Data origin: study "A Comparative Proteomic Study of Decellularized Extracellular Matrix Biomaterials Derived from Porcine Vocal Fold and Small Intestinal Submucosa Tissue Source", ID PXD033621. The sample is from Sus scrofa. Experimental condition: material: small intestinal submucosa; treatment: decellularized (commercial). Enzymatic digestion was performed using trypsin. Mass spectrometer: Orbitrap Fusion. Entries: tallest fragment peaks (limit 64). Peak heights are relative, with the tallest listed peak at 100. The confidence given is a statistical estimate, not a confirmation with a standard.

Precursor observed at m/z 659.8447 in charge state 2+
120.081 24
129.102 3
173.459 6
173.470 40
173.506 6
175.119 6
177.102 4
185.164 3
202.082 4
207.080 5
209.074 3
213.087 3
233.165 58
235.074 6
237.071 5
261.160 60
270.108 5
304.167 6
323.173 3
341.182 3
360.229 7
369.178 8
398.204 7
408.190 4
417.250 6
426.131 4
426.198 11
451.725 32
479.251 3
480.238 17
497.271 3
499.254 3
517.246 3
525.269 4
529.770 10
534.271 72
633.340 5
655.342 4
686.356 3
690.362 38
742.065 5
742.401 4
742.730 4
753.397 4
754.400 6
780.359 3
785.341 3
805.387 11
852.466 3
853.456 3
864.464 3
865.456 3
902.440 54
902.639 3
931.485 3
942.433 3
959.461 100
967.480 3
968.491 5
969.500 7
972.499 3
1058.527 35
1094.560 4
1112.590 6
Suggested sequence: FLVGPDGVPVM(diox)R (prob. 90%)
Explained intensity: 73% | Residues whose order the peaks leave open: F1-L2, P9-M11
Fragment matches: 959.461 y9 | 534.271 y4 | 261.160 b2 | 233.165 a2 | 902.440 y8 | 690.362 y6 | 1058.527 y10 | 451.725 y8++ | 120.081 Imm-F | 480.238 y9++ | 805.387 y7 | 529.770 y10++ | 369.178 internal VGPD | 360.229 b3 | 175.119 y1 | 417.250 b4 | 270.108 internal GPD | 633.340 y5 | 517.246 y4-NH3 | 686.356 b7 | 942.433 y9-NH3 | 213.087 internal PD | 864.464 b9-H2O